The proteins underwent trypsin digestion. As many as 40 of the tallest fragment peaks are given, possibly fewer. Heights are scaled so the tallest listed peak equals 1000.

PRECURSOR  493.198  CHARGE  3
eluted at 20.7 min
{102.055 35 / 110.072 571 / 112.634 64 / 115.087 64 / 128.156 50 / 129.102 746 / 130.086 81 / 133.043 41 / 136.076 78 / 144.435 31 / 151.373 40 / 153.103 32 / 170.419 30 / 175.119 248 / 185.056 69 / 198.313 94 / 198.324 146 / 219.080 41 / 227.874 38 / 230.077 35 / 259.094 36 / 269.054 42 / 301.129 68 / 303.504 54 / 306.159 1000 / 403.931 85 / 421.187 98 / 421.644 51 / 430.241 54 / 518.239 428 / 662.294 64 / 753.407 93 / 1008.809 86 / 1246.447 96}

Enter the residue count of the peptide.
It contains 13 residues.

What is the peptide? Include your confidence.
DNYHNGDGSPDMR [0.99]

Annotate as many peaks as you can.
{"110.072": "Imm-H", "136.076": "Imm-Y", "175.119": "y1", "230.077": "b2", "301.129": "internal-YH", "306.159": "y2", "421.187": "y3", "518.239": "y4", "662.294": "y6"}

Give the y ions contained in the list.
y1, y2, y3, y4 and y6.

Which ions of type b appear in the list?
b2.